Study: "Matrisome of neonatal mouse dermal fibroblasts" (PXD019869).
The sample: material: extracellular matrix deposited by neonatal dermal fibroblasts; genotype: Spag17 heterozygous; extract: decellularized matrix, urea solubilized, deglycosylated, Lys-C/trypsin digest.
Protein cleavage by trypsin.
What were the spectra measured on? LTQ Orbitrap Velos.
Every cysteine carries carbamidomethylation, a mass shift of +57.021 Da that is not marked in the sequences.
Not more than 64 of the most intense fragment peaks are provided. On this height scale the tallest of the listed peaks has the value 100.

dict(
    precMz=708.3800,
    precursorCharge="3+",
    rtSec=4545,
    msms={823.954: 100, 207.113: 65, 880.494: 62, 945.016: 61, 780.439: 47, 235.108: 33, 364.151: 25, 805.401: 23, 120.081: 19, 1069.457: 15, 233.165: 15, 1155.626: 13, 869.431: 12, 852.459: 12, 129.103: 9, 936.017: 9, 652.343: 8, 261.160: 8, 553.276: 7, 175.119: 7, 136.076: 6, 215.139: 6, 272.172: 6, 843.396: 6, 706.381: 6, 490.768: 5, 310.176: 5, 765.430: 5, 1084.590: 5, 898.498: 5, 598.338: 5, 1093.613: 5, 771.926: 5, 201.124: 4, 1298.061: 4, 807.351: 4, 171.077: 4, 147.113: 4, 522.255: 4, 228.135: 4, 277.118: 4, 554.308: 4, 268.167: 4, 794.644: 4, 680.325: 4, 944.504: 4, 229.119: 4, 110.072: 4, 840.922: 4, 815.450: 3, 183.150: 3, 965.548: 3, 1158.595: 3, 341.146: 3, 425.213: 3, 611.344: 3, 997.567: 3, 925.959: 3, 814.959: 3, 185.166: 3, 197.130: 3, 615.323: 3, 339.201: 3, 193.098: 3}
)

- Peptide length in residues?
  Peptide length = 18 residues.

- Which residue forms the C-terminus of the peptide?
  R = arginine.

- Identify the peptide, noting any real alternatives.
    SFEISPNRVQISLVQYSR (very strong, 99%)

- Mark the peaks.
  823.95 = y14++, 207.11 = a2+, 880.49 = y15++, 945.02 = y16++, 780.44 = y13++, 235.11 = b2+, 364.15 = b3+, 120.08 = immonium F, 852.46 = y7+, 936.02 = y16-H2O++, 652.34 = y5+, 553.28 = y4+, 175.12 = y1+, 136.08 = immonium Y, 765.43 = y6+, 771.93 = y13-NH3++, 201.12 = int(IS), 228.14 = int(VQ), 277.12 = int(FE), 965.55 = y8+, 1158.60 = b10+, 425.21 = y3+
Another precursor seems to contribute: GREYSVDFDIVYGTPDYK/3 at m/z 708.67, with 147.11 = y1+, 310.18 = y2+, 522.26 = y4+, 680.33 = y6+, 843.40 = y7+, 1069.46 = b9+